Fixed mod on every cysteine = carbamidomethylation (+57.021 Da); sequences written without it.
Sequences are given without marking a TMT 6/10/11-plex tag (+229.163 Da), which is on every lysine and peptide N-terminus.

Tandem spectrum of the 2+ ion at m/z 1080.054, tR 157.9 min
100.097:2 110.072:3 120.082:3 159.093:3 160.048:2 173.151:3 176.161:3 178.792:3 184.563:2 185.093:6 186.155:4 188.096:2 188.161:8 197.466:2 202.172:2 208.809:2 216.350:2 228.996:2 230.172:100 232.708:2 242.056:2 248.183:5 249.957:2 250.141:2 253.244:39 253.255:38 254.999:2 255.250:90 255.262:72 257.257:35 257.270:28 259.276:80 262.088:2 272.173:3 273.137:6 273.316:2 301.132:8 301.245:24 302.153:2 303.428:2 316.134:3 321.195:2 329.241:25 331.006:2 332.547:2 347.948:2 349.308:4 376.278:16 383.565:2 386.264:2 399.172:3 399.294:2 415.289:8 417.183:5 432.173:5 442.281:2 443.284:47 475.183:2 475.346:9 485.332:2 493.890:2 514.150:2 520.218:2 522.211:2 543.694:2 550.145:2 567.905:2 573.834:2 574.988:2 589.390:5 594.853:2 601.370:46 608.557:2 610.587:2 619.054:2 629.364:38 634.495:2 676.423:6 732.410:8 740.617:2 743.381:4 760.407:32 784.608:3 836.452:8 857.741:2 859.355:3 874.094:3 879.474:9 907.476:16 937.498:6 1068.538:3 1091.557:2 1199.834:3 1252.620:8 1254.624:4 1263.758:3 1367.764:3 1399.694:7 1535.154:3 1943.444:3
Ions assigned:
ion	m/z
intact tag	230.172
b2	443.284
a3	601.370
b3	629.364
b4	760.407
b1	329.241
a1	301.245
b5	907.476
y1	376.278
y2	475.346
a5	879.474
a4	732.410
y9	1252.620
a2	415.289
y5	836.452
y10	1399.694
y6	937.498
y4	676.423
internal PSMT	417.183
y3	589.390
internal NWM	432.173
b4-NH3	743.381
y7	1068.538
immonium F	120.082
immonium W	159.093
internal PSM	316.134
b7	1091.557
Matches:
1) VNWMFPSMTCSNVK, probability 99%
Molecular formula: C90[13C]8H153N21[15N]2O25S3
Monoisotopic mass: 2158.0779 Da
Backbone bonds with an ion: 12 of 13
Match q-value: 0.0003
Organism: Mytilus galloprovincialis
Observed mass: 2158.093 Da
Order taken from the database: P6-S7

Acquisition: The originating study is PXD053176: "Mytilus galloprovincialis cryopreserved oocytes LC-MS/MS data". Organism: Mytilus galloprovincialis. Experimental condition: material: oocytes; multiplexed conditions: seawater control, DMSO 1.5 M, ethylene glycol 1.5 M, each cryoprotectant with flash freezing or monitored slow freezing; fraction: 8. The digestion used trypsin. The measurements were made on LTQ Orbitrap Elite.